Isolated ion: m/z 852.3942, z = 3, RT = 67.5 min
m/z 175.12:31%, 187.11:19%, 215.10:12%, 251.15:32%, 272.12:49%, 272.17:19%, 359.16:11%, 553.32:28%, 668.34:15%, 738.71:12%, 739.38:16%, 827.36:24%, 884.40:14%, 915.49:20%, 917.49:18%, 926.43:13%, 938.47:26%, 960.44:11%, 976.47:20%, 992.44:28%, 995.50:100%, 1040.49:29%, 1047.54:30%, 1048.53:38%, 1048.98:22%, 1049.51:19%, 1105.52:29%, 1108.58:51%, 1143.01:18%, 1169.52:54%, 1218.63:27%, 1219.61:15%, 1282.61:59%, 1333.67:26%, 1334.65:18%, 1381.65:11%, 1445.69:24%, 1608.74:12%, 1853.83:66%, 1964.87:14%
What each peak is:
ion	m/z
y1 +R	175.12
y6	827.36
y7 +V	926.43
y8 +N	1040.49
y9 +E	1169.52
y10 +L	1282.61
y11 +Y	1445.69
y12 +Y	1608.74
y15 +SGT	1853.83
b3 +GDV	272.12
b4 +S	359.16
y9-CH4SO	1105.52
y16-H2O	1964.87
Possible sequences:
1. GDVSTIESGTYYLENVDDM(ox)FKR (99%)
Modified residues: oxidation on M19
Bond coverage: 11 of 21
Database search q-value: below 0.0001
Species: Sordaria macrospora
Neutral mass: 2554.161 Da
Residues whose order the peaks leave open: G1-V3, T5-E7, S8-T10, D17-K21
Further peaks fit a co-eluting peptide: LHIDAIVNAANNSLLGGGGVDGAIHR, charge 3, m/z 852.12; its peaks: b2 251.15, y5 553.32, y6 668.34, y10 938.47, y11 995.50, y12 1108.58

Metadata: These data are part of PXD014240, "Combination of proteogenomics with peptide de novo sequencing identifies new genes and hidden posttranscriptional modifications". The sample was taken from Sordaria macrospora. Sample details: strain: R19027 (wild type); genotype: wild type; genome: PRJNA391581; material: mycelium; time: 7 days; medium: BMM liquid medium; method: trypsin digestion, pH 8. Peptides were generated by digestion with trypsin.